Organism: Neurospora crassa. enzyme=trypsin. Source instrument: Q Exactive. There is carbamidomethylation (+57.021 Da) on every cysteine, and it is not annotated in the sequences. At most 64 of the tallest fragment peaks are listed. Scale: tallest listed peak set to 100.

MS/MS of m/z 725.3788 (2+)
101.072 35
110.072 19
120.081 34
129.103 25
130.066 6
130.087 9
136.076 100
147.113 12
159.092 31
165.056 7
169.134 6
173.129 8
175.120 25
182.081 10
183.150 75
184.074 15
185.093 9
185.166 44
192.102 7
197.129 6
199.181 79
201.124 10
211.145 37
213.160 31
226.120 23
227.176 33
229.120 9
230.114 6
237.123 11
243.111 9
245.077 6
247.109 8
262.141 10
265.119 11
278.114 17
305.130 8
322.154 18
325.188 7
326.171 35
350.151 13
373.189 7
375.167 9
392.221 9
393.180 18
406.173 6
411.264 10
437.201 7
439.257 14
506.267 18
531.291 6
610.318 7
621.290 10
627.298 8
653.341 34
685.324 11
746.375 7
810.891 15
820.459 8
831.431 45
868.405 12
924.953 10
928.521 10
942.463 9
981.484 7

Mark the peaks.
147.113 -> y1 +K; 262.141 -> y2 +D; 393.180 -> y3 +M; 506.267 -> y4 +I; 621.290 -> y5 +D; 831.431 -> y7 +PL; 227.176 -> b2 +LI; 129.103 -> y1-H2O; 130.087 -> y1-NH3; 375.167 -> y3-H2O; 942.463 -> y8-NH3; 199.181 -> a2; 326.171 -> int(PLD); 439.257 -> int(PLDI); 685.324 -> int(PLDIMD); 101.072 -> imm(Q); 136.076 -> imm(Y)

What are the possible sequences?
LIYTQPLDIMDK (very likely, 90%)

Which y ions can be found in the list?
y1, y2, y3, y4, y5 and y7.

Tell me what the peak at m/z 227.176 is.
It is b2 at m/z 227.176: the first 2 residues (LI), charge 1+.